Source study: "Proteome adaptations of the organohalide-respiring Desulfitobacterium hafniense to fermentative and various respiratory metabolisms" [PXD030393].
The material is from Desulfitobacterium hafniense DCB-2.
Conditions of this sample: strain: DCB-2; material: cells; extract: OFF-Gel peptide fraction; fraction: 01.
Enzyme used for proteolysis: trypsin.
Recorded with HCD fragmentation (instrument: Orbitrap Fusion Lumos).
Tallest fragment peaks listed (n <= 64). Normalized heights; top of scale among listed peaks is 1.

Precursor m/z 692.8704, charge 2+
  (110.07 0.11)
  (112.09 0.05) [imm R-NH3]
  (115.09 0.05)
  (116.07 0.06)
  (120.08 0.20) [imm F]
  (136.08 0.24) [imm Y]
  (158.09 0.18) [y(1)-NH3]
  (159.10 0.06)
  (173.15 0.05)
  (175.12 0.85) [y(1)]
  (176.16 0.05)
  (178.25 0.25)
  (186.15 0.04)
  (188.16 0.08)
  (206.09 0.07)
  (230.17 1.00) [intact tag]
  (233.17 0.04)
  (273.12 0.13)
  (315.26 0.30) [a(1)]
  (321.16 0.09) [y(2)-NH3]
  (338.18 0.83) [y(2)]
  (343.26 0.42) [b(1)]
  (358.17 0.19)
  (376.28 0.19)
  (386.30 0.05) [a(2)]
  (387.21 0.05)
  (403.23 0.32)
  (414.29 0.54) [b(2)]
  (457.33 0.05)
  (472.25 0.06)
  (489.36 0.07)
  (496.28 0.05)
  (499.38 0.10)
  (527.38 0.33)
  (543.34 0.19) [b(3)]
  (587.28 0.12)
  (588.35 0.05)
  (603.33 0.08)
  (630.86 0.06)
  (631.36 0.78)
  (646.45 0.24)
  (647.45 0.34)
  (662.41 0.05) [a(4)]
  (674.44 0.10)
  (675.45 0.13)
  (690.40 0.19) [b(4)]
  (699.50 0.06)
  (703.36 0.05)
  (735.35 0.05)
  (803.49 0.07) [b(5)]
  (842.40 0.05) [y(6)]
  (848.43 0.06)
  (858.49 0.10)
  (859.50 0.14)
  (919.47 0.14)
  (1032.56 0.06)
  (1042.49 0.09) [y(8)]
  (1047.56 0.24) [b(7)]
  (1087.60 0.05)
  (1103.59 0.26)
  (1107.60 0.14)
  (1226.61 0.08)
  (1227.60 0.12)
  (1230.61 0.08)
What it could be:
1) (tmt)-IAEFIEN(deam)YR: 0.99
PTMs: a TMT 6/10/11-plex tag on the N-terminus and deamidation on N7 | Molecular formula: C61[13C]4H98N13[15N]O19 | Precursor mass error: +1.8 ppm | Matched intensity: 50% | Bonds covered: 7 of 8 | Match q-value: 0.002 | Measured neutral mass: 1383.726 Da | Stretches of unproven order: E6-N7